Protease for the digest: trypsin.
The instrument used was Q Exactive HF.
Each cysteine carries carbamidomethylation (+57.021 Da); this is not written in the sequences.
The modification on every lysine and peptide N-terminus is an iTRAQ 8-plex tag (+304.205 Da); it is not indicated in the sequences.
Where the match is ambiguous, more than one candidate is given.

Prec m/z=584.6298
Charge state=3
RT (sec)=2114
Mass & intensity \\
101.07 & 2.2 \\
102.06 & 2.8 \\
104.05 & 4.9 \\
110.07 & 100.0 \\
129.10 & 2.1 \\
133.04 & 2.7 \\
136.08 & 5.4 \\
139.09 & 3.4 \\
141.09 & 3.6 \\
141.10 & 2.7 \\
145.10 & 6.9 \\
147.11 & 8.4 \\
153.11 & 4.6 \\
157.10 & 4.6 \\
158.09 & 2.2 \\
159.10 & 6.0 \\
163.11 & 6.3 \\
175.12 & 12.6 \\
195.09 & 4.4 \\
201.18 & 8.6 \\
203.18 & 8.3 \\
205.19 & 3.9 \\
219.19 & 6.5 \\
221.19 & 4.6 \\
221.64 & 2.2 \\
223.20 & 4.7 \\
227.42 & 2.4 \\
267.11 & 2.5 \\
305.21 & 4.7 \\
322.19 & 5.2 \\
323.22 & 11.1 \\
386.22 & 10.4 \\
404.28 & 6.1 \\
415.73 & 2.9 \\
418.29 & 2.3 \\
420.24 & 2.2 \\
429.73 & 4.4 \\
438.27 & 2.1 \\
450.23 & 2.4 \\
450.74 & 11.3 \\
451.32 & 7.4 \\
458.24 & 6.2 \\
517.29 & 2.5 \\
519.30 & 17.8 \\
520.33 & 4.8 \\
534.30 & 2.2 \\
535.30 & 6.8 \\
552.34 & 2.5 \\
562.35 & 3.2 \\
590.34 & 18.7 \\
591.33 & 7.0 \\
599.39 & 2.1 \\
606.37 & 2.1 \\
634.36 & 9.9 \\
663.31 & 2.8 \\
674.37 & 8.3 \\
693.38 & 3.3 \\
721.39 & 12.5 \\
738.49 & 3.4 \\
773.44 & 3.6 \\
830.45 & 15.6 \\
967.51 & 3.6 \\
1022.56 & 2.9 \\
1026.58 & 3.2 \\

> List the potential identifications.
VDAMHGVM(ox)GPYVR (99%)

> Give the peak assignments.
175.12 [y1], 534.30 [y4], 591.33 [y5], 404.28 [b1], 519.30 [b2], 590.34 [b3], 721.39 [b4], 429.73 [b5 2+], 458.24 [b6 2+], 158.09 [y1-NH3], 517.29 [y4-NH3], 830.45 [y8-CH4SO], 967.51 [y9-CH4SO], 562.35 [a3], 693.38 [a4], 129.10 [GV-CO internal], 157.10 [GV internal], 195.09 [HG internal], 104.05 [Imm-M], 110.07 [Imm-H], 136.08 [Imm-Y]

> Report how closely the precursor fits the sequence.
The mass error is -7.2 ppm, as the calculated m/z is 584.6340.

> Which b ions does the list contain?
b1, b2, b3, b4, b5 and b6.

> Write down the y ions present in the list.
y1, y4 and y5.

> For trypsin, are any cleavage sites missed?
No.